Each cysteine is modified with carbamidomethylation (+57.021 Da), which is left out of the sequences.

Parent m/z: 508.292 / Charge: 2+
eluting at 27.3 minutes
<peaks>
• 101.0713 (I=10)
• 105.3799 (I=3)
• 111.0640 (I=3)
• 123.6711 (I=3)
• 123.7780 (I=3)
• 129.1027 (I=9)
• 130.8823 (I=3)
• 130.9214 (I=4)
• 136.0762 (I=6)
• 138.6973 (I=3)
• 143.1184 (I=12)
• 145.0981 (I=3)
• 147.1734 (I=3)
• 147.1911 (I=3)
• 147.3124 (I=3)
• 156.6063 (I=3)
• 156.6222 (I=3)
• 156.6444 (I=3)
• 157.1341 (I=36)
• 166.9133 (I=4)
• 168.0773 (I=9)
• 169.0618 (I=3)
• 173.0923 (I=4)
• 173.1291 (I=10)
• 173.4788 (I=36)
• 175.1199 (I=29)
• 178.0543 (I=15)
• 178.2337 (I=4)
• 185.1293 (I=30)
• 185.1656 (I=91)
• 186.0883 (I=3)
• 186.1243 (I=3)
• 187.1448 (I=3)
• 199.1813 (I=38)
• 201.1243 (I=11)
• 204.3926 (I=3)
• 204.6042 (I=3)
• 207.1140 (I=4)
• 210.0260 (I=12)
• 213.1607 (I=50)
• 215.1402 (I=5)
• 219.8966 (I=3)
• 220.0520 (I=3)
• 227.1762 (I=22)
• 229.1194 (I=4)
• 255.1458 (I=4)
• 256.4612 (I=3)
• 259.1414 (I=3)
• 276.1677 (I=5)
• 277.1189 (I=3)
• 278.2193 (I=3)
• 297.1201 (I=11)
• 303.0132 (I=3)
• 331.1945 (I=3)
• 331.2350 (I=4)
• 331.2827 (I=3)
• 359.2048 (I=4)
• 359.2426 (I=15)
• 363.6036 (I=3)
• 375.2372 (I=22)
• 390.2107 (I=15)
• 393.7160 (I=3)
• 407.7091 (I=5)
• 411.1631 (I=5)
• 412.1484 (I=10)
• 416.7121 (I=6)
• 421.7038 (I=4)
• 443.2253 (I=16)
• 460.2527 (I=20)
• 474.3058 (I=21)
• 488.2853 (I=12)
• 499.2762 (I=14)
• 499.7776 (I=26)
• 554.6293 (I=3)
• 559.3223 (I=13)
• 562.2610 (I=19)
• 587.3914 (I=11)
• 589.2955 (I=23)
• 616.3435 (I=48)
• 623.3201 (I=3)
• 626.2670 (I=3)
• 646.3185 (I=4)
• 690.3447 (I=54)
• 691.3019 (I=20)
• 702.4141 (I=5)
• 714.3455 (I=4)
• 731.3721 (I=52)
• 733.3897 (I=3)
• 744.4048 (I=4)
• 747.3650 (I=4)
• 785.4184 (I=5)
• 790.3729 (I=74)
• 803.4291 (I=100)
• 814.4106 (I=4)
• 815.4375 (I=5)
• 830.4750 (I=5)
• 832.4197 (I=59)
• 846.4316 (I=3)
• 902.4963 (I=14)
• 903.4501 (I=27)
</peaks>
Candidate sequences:
1) IVLTETSPR (99%)
Molecular formula: C44H78N12O15
Theoretical neutral mass: 1014.5710 Da
Intensity explained: 33%
Bond coverage: 7 of 8
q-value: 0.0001
Organism: Nitratidesulfovibrio vulgaris
Precursor neutral mass: 1014.569 Da
Residues whose order the peaks leave open: S7-P8
Explained peaks:
175.1199 y1
359.2048 y3
460.2527 y4
589.2955 y5
690.3447 y6
803.4291 y7
902.4963 y8
213.1607 b2
255.1458 y2-NH3
443.2253 y4-NH3
785.4184 y7-H2O
185.1656 a2
499.7776 precursor-NH3^2

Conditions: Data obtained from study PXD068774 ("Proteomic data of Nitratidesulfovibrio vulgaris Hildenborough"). The sample is from Nitratidesulfovibrio vulgaris str. Hildenborough. Sample conditions: strain: Hildenborough DSM 644; material: whole cell pellet; treatment: no sulfamethoxazole; dose: 0 µM; medium: hydrogen, acetate, sulfate; time: day 31, late stationary phase; extract: tryptic digest of crude extract. Cleavage enzyme: trypsin. These are HCD spectra acquired on Orbitrap Fusion.